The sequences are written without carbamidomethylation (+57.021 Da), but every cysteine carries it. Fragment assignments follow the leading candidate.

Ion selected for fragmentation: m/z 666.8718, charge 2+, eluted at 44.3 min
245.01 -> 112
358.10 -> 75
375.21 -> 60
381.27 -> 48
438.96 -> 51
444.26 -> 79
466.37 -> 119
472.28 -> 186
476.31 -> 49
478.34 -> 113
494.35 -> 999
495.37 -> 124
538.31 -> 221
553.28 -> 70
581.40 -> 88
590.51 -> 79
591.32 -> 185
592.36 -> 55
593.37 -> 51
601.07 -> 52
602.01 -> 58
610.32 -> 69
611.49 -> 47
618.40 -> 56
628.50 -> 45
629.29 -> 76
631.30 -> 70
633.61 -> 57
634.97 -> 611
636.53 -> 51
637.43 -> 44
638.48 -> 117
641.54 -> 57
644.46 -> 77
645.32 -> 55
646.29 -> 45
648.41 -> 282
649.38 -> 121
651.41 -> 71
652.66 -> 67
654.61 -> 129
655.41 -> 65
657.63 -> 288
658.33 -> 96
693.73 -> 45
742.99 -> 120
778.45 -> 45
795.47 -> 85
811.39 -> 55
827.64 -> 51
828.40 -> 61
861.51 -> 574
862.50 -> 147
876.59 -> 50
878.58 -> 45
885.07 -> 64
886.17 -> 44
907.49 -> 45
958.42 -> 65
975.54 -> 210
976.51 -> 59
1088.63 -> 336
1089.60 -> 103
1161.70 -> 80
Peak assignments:
245.01 b(2)
375.21 y(3)
444.26 a(4)
472.28 b(4)
538.31 y(4)
618.40 y(10)^2
651.41 y(5)
657.63 precursor-H2O^2
778.45 b(7)-NH3
795.47 b(7)
861.51 y(7)
862.50 y(7) M+1
958.42 b(8)
975.54 y(8)
976.51 y(8) M+1
1088.63 y(9)
1089.60 y(9) M+1
Leading candidate: PM(ox)LNPLIYSLR 60%; or PM(ox)LNPIIYSLR 25%; or PM(ox)LNPILYSLR 15%

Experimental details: Recorded for this sample: run type: standard; material: synthetic tryptic peptide pool. Run on Orbitrap Fusion ETD, fragmented with CID. Fragments were measured at unit resolution, so match them within 0.5 m/z. These are synthetic peptides, not a digest.